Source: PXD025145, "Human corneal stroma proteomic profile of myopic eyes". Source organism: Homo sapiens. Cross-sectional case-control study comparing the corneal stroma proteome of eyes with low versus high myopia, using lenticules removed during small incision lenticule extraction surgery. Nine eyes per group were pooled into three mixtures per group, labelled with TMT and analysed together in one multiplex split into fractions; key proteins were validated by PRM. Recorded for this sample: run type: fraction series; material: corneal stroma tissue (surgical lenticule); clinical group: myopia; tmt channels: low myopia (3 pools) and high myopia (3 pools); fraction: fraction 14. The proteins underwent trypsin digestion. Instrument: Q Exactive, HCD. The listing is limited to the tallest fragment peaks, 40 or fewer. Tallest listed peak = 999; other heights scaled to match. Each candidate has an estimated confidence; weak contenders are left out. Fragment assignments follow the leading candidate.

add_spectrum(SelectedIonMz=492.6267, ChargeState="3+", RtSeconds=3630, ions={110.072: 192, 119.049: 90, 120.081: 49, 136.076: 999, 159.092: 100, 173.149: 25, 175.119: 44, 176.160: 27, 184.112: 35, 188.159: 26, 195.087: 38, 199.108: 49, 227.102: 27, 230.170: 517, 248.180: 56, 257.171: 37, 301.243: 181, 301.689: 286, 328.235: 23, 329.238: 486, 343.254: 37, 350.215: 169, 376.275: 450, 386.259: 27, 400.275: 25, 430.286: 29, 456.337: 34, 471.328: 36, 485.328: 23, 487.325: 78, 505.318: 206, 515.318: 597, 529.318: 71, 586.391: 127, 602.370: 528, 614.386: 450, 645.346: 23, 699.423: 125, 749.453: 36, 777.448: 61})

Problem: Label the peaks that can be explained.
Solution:
376.275 → y1
505.318 → y2
602.370 → y3
301.689 → y3++
699.423 → y4
350.215 → y4++
329.238 → b1
515.318 → b2
614.386 → b3
777.448 → b4
301.243 → a1
487.325 → a2
586.391 → a3
749.453 → a4
199.108 → internal PE-CO
227.102 → internal PE
136.076 → Y immonium
159.092 → W immonium
230.170 → intact tag

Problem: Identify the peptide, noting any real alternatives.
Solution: [TMT6plex]-VWVYPPEK[TMT6plex] (0.99)

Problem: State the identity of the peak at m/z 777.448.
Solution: Ion: b4. m/z: 777.448. Corresponds to the first 4 residues (VWVY), charge 1+.

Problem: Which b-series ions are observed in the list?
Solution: b1, b2, b3 and b4.